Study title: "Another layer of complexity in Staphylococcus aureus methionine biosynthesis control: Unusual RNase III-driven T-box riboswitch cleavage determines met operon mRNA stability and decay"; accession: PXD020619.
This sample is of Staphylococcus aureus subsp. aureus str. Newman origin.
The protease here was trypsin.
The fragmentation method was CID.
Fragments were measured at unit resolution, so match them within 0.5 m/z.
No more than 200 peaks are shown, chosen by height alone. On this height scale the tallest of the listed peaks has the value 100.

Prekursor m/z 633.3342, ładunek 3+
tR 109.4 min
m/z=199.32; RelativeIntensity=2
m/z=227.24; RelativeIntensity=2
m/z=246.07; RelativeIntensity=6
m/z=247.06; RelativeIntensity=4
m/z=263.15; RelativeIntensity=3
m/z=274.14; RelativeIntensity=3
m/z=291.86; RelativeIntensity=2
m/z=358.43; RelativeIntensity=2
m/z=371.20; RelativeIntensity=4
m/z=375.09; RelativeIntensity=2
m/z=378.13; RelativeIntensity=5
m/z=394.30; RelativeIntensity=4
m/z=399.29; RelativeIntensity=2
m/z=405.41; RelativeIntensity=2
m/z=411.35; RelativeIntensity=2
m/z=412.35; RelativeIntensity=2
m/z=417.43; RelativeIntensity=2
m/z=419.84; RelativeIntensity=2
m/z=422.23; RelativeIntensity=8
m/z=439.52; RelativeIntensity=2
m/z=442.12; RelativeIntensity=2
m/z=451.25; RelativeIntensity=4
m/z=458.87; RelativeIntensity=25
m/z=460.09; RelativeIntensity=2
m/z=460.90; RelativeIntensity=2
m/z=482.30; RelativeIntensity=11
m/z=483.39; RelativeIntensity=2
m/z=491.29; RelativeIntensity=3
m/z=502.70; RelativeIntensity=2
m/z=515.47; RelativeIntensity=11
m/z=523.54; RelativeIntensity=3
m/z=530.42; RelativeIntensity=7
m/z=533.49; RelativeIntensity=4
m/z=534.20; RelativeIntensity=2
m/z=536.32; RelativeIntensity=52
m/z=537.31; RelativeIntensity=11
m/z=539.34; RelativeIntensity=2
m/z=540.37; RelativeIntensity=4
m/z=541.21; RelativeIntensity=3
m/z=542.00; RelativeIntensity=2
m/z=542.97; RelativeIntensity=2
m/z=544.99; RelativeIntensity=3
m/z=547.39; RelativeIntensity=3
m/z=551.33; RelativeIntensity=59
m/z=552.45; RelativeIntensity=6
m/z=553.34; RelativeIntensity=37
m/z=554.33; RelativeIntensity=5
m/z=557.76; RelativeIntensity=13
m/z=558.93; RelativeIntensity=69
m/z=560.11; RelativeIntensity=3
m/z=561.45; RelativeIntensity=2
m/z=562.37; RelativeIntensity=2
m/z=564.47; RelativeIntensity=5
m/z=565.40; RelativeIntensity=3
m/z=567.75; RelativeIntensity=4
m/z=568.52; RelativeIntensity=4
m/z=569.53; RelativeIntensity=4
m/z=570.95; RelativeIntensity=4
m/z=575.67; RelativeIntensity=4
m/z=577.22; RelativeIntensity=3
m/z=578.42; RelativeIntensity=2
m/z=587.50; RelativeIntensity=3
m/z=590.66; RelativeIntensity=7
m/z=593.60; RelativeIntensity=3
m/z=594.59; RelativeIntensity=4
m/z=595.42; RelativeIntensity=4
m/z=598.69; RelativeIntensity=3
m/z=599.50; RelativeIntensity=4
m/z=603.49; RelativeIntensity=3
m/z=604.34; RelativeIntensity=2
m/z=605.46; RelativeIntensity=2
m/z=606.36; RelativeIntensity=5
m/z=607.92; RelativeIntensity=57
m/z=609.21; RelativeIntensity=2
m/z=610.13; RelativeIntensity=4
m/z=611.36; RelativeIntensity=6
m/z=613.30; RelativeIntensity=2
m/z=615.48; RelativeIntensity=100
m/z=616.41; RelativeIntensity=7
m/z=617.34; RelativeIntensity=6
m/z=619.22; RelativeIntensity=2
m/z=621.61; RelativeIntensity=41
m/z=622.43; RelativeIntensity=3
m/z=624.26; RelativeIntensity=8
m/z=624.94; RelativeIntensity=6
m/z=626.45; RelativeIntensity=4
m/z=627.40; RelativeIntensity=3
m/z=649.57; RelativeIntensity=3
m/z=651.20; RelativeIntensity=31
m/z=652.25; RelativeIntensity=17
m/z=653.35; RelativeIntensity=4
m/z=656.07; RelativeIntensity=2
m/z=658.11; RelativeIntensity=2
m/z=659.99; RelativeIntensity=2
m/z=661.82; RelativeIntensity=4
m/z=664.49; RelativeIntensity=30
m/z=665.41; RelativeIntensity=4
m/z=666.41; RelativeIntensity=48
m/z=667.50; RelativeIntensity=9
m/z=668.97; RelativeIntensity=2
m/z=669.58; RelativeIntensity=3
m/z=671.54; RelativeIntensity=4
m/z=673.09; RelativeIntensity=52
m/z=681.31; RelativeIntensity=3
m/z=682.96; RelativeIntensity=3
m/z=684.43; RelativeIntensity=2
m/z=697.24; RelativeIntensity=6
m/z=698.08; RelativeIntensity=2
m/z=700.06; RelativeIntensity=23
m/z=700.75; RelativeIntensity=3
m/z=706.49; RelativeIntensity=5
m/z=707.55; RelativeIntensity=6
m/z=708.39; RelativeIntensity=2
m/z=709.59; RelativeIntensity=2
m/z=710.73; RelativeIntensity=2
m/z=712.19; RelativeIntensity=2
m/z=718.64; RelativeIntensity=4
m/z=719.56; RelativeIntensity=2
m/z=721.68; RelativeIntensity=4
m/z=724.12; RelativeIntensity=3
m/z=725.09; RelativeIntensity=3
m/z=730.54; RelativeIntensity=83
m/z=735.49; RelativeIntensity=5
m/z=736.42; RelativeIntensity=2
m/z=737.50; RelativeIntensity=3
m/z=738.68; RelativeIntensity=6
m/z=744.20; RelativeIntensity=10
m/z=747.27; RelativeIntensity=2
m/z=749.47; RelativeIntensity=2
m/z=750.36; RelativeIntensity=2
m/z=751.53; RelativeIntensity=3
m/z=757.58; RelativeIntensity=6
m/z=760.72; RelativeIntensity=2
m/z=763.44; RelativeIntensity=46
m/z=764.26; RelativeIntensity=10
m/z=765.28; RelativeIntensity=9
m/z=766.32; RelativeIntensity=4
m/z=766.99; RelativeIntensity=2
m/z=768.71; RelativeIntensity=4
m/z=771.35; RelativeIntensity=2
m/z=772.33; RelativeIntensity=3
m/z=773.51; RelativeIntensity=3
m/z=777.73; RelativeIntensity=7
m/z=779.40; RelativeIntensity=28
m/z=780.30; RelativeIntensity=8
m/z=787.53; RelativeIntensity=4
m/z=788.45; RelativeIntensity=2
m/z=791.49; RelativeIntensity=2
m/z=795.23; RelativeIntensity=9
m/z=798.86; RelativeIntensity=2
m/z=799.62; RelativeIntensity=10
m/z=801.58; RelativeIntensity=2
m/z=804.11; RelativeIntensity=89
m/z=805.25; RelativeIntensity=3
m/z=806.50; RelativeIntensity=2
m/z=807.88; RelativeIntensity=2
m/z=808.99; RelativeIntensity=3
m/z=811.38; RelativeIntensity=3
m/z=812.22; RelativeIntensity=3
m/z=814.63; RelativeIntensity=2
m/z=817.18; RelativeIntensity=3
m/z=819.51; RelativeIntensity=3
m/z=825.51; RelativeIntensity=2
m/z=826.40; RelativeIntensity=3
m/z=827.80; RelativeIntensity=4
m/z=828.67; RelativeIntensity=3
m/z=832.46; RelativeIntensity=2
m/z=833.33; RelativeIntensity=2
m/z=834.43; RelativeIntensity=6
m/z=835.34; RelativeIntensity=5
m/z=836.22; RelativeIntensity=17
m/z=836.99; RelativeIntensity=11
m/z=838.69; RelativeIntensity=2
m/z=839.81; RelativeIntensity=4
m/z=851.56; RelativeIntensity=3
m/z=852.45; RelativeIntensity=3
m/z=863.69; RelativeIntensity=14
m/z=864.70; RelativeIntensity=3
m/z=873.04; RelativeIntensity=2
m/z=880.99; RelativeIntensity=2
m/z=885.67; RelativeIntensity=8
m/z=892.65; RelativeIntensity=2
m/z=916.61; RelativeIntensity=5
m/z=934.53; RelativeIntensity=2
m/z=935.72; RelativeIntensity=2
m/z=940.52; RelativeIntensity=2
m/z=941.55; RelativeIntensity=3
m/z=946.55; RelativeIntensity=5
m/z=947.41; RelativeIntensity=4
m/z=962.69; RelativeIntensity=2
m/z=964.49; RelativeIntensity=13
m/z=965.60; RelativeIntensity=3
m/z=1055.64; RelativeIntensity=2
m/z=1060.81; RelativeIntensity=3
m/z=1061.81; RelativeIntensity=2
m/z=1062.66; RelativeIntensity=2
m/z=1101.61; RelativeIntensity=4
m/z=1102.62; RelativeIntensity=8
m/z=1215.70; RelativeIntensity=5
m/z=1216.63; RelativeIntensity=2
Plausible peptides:
- QYFDDLSLHIIAAQQK(+8) (confidence 99%)
Monoisotopic mass: 1896.9825 Da
Precursor error: -0.9 ppm
Intensity explained: 51%
Bonds covered: 13 of 15
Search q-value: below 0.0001
Protein match: TelA-like protein SAV1406 (SAV1406, P60107)
Protein positions: 167-182
Organism: Staphylococcus aureus
Precursor neutral mass: 1896.981 Da
Explained peaks:
615.48: y11^2+
804.11: y14^2+
730.54: y13^2+
558.93: y10^2+
551.33: b9-H2O^2+
607.92: b10-H2O^2+
673.09: y12^2+
666.41: y6
553.34: y5
651.20: b5-H2O
779.40: y7
458.87: y8^2+
700.06: b12-H2O^2+
863.69: b15-H2O^2+
964.49: b8-H2O
515.47: y9^2+
482.30: y4
799.62: b14-H2O^2+
744.20: b13^2+
667.50: y6 iso1
795.23: y14-H2O^2+
885.67: y15^2+
780.30: y7 iso1
916.61: y8
965.60: b8-H2O iso1
483.39: y4 iso1